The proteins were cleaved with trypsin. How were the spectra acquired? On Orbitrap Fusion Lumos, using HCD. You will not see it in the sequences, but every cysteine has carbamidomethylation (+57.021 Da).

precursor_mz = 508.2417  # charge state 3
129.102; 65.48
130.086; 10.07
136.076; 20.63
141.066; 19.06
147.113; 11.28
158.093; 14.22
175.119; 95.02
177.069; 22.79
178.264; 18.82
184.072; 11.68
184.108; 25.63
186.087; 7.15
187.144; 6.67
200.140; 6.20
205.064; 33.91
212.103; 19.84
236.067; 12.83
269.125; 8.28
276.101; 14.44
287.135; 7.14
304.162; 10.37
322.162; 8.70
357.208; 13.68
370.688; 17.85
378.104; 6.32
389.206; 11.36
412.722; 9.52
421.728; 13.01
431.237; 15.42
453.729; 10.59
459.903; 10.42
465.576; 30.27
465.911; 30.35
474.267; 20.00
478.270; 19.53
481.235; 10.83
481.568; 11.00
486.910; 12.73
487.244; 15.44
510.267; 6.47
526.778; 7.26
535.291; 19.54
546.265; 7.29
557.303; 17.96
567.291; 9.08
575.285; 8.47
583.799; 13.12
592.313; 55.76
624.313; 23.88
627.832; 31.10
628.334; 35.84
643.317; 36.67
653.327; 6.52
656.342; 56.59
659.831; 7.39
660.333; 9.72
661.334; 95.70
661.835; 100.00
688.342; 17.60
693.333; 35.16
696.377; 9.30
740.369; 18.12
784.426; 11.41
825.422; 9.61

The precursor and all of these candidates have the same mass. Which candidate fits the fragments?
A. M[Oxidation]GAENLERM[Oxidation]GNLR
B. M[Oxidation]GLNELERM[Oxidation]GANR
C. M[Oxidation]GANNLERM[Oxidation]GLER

Result: C, M[Oxidation]GANNLERM[Oxidation]GLER. Number of matched b and y ions: 6 for A, 5 for B and 12 for C.

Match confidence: near certain, 99%
Peak labels: 141.066: b2-CH4SO, 158.093: y1-NH3, 175.119: y1, 177.069: a2, 205.064: b2, 212.103: b3-CH4SO, 276.101: b3, 287.135: y2-NH3, 304.162: y2, 357.208: y6-CH4SO^2, 389.206: y6^2, 421.728: y7-CH4SO^2, 453.729: y7^2, 474.267: y4, 478.270: y8-CH4SO^2, 486.910: p-CH4SO^3, 487.244: p-CH4SO^3 13C, 510.267: y8^2, 535.291: y9-CH4SO^2, 557.303: y5-CH4SO, 567.291: y9^2, 592.313: y10-CH4SO^2, 624.313: y10^2, 627.832: y11-CH4SO^2, 628.334: y11-CH4SO^2 13C, 656.342: y12-CH4SO^2, 659.831: y11^2, 660.333: y11^2 13C, 688.342: y12^2